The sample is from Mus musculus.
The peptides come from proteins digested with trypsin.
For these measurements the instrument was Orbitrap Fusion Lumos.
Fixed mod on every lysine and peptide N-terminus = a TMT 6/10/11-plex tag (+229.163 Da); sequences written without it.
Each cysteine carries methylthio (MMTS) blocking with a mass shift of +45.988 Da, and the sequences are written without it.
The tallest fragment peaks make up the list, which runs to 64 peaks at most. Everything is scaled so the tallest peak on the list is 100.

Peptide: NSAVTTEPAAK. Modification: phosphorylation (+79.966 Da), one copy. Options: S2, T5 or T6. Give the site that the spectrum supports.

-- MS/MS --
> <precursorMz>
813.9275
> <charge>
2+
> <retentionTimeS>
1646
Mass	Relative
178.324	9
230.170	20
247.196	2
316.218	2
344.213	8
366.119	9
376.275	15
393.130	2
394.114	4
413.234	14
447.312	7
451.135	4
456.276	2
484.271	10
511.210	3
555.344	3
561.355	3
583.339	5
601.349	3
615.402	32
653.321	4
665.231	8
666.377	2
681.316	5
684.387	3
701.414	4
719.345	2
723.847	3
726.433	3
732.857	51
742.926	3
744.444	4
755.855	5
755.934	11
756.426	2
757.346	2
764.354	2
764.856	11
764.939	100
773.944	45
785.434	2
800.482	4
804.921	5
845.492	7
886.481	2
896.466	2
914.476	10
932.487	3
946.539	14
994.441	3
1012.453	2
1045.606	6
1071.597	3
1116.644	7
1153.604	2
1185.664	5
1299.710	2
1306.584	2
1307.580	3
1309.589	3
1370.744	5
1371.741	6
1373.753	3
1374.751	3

With the modification on S2 there is a fit to y7 at 946.539, y8 at 1045.606 and y9 at 1116.644; with it on T5 there is not. The evidence from y6 at 845.492, y7 at 946.539 and y9 at 1116.644 fits S2 and not T6. NS[Phospho]AVTTEPAAK, with S2 as the site.

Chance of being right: 99%
Fragment annotation:
ion	m/z
cleaved tag	230.170
a1	316.218
b1	344.213
y1	376.275
b2-H3PO4	413.234
y2	447.312
b3-H3PO4	484.271
b2	511.210
b4-H3PO4	583.339
y4	615.402
a4	653.321
b4	681.316
b5-H3PO4	684.387
y5-H2O	726.433
y5	744.444
b5-H2O	764.354
parent-H3PO4++	764.939
b6-H3PO4	785.434
parent-H2O++	804.921
y6	845.492
b7-H3PO4	914.476
y7	946.539
b7-H2O	994.441
b7	1012.453
y8	1045.606
y9	1116.644
b10-H3PO4	1153.604
y10-H3PO4	1185.664